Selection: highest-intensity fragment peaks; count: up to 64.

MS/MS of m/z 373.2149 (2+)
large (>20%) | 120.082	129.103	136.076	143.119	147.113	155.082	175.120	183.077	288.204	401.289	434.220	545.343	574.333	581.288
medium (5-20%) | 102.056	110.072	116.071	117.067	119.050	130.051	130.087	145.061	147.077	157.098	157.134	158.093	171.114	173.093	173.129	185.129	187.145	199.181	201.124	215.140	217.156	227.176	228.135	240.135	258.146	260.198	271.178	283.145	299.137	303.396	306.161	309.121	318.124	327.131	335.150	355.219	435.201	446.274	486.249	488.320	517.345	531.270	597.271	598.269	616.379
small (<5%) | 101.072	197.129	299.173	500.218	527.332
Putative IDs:
  EAGSLLR (firm)
Molecular formula: C31H56N10O11; Theoretical neutral mass: 744.4130 Da; Intensity explained: 27%; Backbone bonds with an ion: 6 of 6; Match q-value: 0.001; Cleavage: one end was not made by the enzyme
Annotation:
a1	102.056
y1-NH3	158.093
a2	173.093
y1	175.120
b2-H2O	183.077
int GSL-H2O	240.135
int GSL	258.146
y2-NH3	271.178
y2	288.204
b4-H2O	327.131
y3	401.289
y4	488.320
y5-H2O	527.332
y5	545.343
y6	616.379

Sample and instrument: The sample was sourced from Drosophila melanogaster. Proteins were subjected to digestion with trypsin. The spectra were recorded with HCD fragmentation.